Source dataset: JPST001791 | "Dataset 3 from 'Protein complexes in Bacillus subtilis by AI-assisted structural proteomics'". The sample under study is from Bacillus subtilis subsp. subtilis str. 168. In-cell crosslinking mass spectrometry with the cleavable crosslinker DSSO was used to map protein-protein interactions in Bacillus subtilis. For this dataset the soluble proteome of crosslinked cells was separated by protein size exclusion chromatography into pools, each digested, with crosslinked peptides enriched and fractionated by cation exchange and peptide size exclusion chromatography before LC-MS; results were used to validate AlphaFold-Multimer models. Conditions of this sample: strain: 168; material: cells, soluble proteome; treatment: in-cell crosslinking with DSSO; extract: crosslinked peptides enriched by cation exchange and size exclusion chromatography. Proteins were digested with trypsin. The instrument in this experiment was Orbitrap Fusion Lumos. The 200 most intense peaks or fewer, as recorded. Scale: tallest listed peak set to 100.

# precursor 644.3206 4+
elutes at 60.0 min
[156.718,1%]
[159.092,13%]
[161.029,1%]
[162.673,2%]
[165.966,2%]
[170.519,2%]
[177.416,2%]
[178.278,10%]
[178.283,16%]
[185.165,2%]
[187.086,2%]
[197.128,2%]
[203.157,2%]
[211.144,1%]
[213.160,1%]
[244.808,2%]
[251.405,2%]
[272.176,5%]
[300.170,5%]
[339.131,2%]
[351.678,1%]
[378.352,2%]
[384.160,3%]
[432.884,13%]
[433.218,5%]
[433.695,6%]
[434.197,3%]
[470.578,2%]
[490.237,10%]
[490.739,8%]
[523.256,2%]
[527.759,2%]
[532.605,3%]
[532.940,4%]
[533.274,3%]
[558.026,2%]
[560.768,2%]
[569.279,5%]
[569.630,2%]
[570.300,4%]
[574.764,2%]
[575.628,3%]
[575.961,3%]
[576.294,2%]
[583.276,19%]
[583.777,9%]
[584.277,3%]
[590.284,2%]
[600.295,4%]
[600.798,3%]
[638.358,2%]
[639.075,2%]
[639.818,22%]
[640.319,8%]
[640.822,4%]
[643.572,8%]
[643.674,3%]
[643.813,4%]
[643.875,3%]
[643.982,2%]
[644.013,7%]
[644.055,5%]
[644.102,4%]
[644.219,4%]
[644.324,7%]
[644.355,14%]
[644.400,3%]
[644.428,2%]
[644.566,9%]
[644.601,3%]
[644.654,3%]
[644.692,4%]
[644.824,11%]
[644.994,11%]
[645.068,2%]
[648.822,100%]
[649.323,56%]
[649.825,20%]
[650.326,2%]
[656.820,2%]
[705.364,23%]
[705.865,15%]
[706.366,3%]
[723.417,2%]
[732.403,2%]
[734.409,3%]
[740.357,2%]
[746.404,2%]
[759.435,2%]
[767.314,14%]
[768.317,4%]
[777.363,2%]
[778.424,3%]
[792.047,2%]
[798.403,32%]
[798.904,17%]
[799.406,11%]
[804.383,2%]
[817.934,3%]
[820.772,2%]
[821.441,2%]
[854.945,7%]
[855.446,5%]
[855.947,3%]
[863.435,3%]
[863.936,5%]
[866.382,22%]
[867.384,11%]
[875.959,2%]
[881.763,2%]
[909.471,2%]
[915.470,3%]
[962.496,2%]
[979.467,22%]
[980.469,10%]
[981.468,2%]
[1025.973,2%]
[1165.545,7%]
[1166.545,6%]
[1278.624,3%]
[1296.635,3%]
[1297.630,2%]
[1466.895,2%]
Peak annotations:
| m/z | ion |
|---|---|
| 759.44 | y8 |
| 600.30 | y12^2 |
| 1296.64 | y13 |
| 648.82 | y13^2 |
| 432.88 | y13^3 |
| 705.36 | y14^2 |
| 470.58 | y14^3 |
| 798.40 | y15^2 |
| 532.61 | y15^3 |
| 854.95 | y16^2 |
| 570.30 | y16^3 |
| 767.31 | b6 |
| 384.16 | b6^2 |
| 866.38 | b7 |
| 433.70 | b7^2 |
| 979.47 | b8 |
| 490.24 | b8^2 |
| 1165.55 | b9 |
| 583.28 | b9^2 |
| 1278.62 | b10 |
| 639.82 | b10^2 |
| 915.47 | b8-CH4SO |
| 574.76 | b9-NH3^2 |
| 644.32 | precursor^4 |
| 185.17 | internal VL-CO |
| 211.14 | internal LP |
| 213.16 | internal VL |
| 272.18 | internal LW-CO |
| 300.17 | internal LW |
| 159.09 | imm. W |
| 433.22 | y13^3 13C |
| 434.20 | b7^2 13C |
| 490.74 | b8^2 13C |
| 532.94 | y15^3 13C |
| 533.27 | y15^3 13C2 |
| 583.78 | b9^2 13C |
| 584.28 | b9^2 13C2 |
| 600.80 | y12^2 13C |
| 640.32 | b10^2 13C |
| 640.82 | b10^2 13C2 |
| 649.32 | y13^2 13C |
| 649.83 | y13^2 13C2 |
| 650.33 | y13^2 13C3 |
| 705.87 | y14^2 13C |
| 706.37 | y14^2 13C2 |
| 768.32 | b6 13C |
| 798.90 | y15^2 13C |
| 799.41 | y15^2 13C2 |
| 855.45 | y16^2 13C |
| 855.95 | y16^2 13C2 |
| 867.38 | b7 13C |
| 980.47 | b8 13C |
| 981.47 | b8 13C2 |
| 1166.55 | b9 13C |
| 1297.63 | y13 13C |
Leading candidate: RM[Oxidation]QGYDVLWLPGMDHAGIATQAK
Confidence: strong, 90%
Mods: oxidation on M2
Molecular formula: C113H176N32O33S2
Calculated monoisotopic mass: 2573.2519 Da
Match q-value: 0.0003
From protein: Valine--tRNA ligase (valS, Q05873)
Location: 74-96
Species: Bacillus subtilis